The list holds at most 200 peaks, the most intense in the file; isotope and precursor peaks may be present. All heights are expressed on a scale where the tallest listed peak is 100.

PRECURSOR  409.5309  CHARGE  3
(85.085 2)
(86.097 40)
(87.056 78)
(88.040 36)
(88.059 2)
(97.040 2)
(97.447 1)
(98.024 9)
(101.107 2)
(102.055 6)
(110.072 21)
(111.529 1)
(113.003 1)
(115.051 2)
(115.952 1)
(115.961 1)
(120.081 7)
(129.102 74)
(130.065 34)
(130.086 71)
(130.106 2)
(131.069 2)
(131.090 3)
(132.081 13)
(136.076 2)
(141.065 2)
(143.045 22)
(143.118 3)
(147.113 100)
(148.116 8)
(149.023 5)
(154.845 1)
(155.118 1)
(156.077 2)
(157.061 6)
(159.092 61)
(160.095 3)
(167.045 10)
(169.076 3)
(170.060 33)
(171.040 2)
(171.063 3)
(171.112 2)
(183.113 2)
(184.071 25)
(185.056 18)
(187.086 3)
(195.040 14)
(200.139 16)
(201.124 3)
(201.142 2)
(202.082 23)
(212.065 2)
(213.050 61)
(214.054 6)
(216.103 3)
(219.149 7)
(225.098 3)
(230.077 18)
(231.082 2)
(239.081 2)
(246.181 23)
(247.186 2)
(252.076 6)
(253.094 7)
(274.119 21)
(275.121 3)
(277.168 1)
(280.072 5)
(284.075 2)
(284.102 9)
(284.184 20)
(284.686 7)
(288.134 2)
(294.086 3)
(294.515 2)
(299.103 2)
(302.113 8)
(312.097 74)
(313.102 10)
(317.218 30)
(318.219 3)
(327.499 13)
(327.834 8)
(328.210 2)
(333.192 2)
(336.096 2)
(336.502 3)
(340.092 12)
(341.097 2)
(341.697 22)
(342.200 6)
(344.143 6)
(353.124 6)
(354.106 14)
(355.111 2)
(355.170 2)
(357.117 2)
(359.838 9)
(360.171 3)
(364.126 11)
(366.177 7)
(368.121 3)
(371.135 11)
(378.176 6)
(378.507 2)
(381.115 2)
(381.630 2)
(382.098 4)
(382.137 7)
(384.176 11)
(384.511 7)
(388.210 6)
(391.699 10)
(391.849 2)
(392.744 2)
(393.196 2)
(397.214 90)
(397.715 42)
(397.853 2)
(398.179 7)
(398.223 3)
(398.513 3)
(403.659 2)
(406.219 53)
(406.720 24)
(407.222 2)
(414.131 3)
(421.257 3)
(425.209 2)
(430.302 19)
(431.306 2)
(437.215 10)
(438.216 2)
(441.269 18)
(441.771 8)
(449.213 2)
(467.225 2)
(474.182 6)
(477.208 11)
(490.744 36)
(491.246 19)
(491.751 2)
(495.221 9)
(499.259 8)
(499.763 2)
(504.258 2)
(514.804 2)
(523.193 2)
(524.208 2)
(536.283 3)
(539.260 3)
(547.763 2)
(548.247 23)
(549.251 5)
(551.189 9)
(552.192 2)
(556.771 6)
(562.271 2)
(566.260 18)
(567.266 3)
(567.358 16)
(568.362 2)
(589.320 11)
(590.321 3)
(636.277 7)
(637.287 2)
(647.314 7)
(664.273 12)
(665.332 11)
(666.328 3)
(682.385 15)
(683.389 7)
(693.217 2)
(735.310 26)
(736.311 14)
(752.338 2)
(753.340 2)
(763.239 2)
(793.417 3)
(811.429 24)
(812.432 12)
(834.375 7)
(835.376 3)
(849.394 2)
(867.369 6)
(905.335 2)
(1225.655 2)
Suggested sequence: NN(deam)WEDHLAVK (confidence 0.85) or N(deam)NWEDHLAVK (confidence 0.15)
Modified residues: deamidation on N2 | Precursor mass error: -1.5 ppm | Matched intensity: 60% | Measured neutral mass: 1225.571 Da | Order not fixed by the main ion series: none
Identified fragments, assuming the first: 147.113: y1, 246.181: y2, 317.218: y3, 430.302: y4, 567.358: y5, 284.184: y5 2+, 682.385: y6, 341.697: y6 2+, 811.429: y7, 406.219: y7 2+, 499.259: y8 2+, 556.771: y9 2+, 230.077: b2, 129.102: y1-H2O, 130.086: y1-NH3, 793.417: y7-H2O, 397.214: y7-H2O 2+, 490.744: y8-NH3 2+, 547.763: y9-H2O 2+, 212.065: b2-H2O, 213.050: b2-NH3, 87.056: a1, 202.082: a2, 143.118: internal AV-CO, 171.112: internal AV, 225.098: internal DH-CO, 253.094: internal DH, 274.119: internal N(deam)W-CO, 302.113: internal N(deam)W, 364.126: internal EDH-H2O, 366.177: internal DHL, 382.137: internal EDH, 421.257: internal HLAV, 437.215: internal DHLA, 495.221: internal EDHL, 86.097: imm(L/I), 88.040: imm(D), 101.107: imm(K), 102.055: imm(E), 110.072: imm(H), 159.092: imm(W), 88.059: a1 isotope, 130.106: y1-H2O isotope, 131.090: y1-NH3 isotope, 148.116: y1 isotope, 160.095: imm(W) isotope, 214.054: b2-NH3 isotope, 231.082: b2 isotope, 247.186: y2 isotope, 275.121: internal N(deam)W-CO isotope, 284.686: y5 2+ isotope, 318.219: y3 isotope, 342.200: y6 2+ isotope, 397.715: y7-H2O 2+ isotope, 406.720: y7 2+ isotope, 407.222: y7 2+ 2nd isotope, 431.306: y4 isotope, 438.216: internal DHLA isotope, 491.246: y8-NH3 2+ isotope, 491.751: y8-NH3 2+ 2nd isotope, 499.763: y8 2+ isotope, 568.362: y5 isotope, 683.389: y6 isotope, 812.432: y7 isotope

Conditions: In terms of species, the sample is from Homo sapiens. Experimental condition: run type: fraction series; strain: Hep3B; material: cells; health: hepatocellular carcinoma; method: Q Exactive, data-dependent LC-MS/MS; fraction: fraction 22. Spectra were acquired by HCD fragmentation.